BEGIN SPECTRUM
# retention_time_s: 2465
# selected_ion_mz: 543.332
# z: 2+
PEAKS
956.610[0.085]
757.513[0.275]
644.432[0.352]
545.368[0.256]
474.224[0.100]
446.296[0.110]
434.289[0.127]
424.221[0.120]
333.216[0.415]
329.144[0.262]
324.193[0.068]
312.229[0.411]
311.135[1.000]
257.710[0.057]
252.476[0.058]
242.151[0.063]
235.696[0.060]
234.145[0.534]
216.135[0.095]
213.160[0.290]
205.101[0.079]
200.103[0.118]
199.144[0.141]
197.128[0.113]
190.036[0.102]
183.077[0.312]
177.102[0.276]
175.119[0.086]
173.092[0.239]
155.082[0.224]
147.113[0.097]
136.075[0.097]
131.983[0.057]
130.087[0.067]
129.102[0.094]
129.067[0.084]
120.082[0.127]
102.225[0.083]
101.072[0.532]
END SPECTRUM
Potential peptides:
1. EAQLVVIVSK, probability 99%
Calculated mass: 1084.6492 Da; Share of listed intensity explained: 78%; Cleavages seen: 8 of 9; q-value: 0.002; Cleavage: one end was not made by the enzyme; Residues whose order the peaks leave open: A2-Q3
Explained peaks: Q immonium = 101.072, y(1)-H2O = 129.102, y(1)-NH3 = 130.087, y(1) = 147.113, a(2) = 173.092, b(2)-H2O = 183.077, VV internal = 199.144, AQ internal = 200.103, LV internal = 213.160, y(2)-H2O = 216.135, y(2) = 234.145, QL internal = 242.151, b(3)-H2O = 311.135, LVV internal = 312.229, b(3) = 329.144, y(3) = 333.216, b(4)-H2O = 424.221, y(8)-H2O^2 = 434.289, y(4) = 446.296, y(5) = 545.368, y(6) = 644.432, y(7) = 757.513, y(9) = 956.610

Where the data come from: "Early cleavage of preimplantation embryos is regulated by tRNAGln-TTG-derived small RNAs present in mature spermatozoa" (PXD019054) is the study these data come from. Origin (species): Sus scrofa domesticus. The sample: material: mature oocyte lysate; extract: RNA pull-down eluate. The digest was prepared with trypsin. Instrument = Q Exactive HF.